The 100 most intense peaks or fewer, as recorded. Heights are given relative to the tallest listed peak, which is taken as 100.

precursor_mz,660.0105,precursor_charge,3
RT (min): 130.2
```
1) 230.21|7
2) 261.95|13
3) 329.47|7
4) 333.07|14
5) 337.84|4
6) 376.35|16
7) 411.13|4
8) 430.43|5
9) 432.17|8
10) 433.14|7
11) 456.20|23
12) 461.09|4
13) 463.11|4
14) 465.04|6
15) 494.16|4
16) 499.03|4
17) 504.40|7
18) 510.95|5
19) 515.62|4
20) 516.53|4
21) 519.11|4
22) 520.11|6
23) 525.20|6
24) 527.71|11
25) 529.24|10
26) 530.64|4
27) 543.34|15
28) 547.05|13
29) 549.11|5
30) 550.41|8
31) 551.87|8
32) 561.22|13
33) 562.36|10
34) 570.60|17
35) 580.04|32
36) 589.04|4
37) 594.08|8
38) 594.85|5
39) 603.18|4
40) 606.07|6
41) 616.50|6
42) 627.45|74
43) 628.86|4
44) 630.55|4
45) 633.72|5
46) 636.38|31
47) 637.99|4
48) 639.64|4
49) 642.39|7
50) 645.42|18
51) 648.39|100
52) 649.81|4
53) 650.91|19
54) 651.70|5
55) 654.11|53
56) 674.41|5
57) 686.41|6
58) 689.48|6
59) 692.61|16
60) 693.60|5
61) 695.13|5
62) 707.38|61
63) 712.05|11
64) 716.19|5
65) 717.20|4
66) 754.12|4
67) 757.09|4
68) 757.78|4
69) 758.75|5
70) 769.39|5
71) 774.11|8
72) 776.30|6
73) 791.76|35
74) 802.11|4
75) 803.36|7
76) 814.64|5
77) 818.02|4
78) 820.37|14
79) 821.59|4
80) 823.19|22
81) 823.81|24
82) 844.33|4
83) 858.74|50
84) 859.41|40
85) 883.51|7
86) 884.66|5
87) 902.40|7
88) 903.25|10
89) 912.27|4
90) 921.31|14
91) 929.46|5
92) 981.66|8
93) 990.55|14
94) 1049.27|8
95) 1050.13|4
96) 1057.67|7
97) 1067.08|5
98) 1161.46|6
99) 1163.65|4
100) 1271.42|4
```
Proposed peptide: [TMT6plex]-EGILDTAQTIC[Carbamidomethyl]DVASR [almost certain, 99%]
Modified residues: a TMT 6/10/11-plex tag on the N-terminus and carbamidomethylation on C11
Calculated monoisotopic mass: 1977.0040 Da
Precursor error: +2.9 ppm
Share of listed intensity explained: 40%
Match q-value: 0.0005
Stretches of unproven order: E1-L4, D5-T6, S15-R16
Peak labels: y2 = 261.95, y3 = 333.07, y4 = 432.17, y8(2+) = 461.09, y9(2+) = 525.20, b3 or b8(2+) = 529.24, y5 = 547.05, y10(2+) = 561.22, b9(2+) = 580.04, b10-H2O(2+) = 627.45, b10(2+) = 636.38, b4 = 642.39, parent-H2O(3+) = 654.11, y6 or b11-H2O(2+) = 707.38, y7 = 820.37, b13(2+) = 823.81, b14(2+) = 858.74, y8-H2O = 903.25, y8 = 921.31, b7 = 929.46, y9 = 1049.27, y9 isotope = 1050.13

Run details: Species in the dataset: Homo sapiens and Mus musculus. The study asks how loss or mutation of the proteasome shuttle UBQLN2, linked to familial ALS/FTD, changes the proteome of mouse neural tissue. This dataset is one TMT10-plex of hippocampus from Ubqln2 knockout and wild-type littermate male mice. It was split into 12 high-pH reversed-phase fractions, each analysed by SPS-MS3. Protease for the digest: trypsin. The spectra were recorded with CID fragmentation. The fragment scans are low resolution (about ±0.5 m/z).